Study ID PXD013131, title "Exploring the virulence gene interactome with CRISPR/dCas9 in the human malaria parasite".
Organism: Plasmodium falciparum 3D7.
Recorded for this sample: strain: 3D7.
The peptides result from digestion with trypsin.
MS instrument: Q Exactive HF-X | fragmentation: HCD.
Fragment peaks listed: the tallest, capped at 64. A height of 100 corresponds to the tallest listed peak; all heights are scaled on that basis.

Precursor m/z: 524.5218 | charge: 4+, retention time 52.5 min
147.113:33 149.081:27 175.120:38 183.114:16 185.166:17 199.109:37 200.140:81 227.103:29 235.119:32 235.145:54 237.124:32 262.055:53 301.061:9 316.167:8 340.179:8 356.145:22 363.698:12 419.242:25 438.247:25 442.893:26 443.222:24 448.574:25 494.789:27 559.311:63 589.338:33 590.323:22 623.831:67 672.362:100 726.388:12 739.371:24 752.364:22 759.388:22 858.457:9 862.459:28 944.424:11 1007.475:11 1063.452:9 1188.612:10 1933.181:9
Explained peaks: 175.120: y1, 199.109: int. TP, 227.103: int. PE, 235.145: a2, 356.145: int. PEE, 419.242: y3, 438.247: y7^2, 448.574: y11^3, 494.789: y8^2, 559.311: y9^2, 623.831: y10^2, 672.362: y11^2, 752.364: b6, 759.388: y6-NH3, 858.457: y7-NH3
Peptide: YVKEMTPEEIVNSRPFR
Probability: 90%
Not ruled out: none
Theoretical neutral mass: 2094.0568 Da | Precursor error: +0.6 ppm | Backbone bonds with an ion: 7 of 16 | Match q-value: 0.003 | From protein: DNA/RNA-binding protein ALBA1 (ALBA1, Q8IAX8) | Organism: Plasmodium falciparum